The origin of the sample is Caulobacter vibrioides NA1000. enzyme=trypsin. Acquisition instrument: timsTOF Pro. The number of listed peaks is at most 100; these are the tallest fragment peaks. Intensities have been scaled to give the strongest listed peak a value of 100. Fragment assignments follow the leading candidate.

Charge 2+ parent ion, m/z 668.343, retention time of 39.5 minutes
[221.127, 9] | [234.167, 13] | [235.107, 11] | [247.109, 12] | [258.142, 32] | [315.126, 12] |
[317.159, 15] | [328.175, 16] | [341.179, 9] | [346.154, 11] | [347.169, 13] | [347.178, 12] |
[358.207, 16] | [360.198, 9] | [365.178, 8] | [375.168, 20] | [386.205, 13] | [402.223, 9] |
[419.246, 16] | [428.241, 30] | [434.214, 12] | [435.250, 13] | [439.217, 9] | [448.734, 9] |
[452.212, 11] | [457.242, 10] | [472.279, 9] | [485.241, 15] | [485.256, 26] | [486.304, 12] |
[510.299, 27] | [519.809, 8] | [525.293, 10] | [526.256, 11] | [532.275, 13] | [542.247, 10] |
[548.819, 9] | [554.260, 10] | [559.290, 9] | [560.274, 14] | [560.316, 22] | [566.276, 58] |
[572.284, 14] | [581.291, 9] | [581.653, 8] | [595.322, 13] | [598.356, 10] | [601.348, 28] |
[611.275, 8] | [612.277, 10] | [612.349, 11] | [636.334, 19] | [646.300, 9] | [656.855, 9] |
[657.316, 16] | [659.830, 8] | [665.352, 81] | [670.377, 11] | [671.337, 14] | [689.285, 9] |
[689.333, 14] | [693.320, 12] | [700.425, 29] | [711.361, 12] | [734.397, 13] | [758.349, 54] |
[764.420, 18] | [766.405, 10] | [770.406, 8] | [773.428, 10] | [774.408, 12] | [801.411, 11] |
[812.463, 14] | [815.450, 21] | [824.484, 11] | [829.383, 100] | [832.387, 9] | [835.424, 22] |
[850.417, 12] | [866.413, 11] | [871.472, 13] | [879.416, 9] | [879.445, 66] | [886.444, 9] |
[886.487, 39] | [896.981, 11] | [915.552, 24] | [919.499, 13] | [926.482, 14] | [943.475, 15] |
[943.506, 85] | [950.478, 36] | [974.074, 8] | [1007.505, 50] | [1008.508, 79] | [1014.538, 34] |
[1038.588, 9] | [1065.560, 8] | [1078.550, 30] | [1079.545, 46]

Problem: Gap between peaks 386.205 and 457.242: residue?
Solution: They sit 71.037 apart, and that matches alanine (A) (residue mass 71.037).

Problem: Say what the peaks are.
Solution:
  419.25 y3
  566.28 y4
  665.35 y5
  764.42 y6
  879.45 y7
  950.48 y8
  1007.51 y9
  1078.55 y10
  258.14 b3
  386.21 b5
  457.24 b6
  671.34 b8
  770.41 b9
  402.22 y3-NH3
  601.35 y5-CH4SO
  700.43 y6-CH4SO
  815.45 y7-CH4SO
  886.49 y8-CH4SO
  943.51 y9-CH4SO
  1014.54 y10-CH4SO
  554.26 b7-H2O
  358.21 a5
  659.83 precursor-NH3²⁺

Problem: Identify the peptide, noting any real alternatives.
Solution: SGLAGADVVM[Oxidation]MLR
Certainty: very likely
Lower-ranked matches: SGLAGADVVMM[Oxidation]LR (long shot)
Same sequence; the site is what is uncertain.

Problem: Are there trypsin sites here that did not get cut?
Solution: Count: 0.